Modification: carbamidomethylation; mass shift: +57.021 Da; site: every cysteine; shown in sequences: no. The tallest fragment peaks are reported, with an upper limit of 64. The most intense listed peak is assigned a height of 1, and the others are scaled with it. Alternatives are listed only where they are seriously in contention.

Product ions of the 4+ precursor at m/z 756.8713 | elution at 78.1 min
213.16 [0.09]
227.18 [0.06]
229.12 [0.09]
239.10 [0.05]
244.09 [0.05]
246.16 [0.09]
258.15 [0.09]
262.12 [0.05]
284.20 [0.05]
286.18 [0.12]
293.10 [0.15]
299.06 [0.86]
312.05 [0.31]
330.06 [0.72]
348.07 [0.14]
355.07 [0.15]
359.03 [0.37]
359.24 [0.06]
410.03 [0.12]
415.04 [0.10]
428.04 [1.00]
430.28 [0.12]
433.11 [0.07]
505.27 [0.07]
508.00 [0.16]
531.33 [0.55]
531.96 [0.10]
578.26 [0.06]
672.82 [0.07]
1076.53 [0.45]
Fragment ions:
| m/z | ion |
|---|---|
| 531.33 | y5 |
| 1076.53 | y10 |
| 286.18 | b3 |
| 430.28 | y4 |
| 246.16 | y2 |
| 672.82 | b13²⁺ |
| 359.24 | y3 |
| 262.12 | int FGG |
Interpretation: SVVFGGMSDVVEHSLQYLSDDDITAIAR
How sure: tentative, 45%
Other possibilities: SVVFGGMSDVVEHSLQYISDDDITAIAR (tentative, 45%)
Neutral mass: 3023.456 Da

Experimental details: Digestion enzyme: trypsin.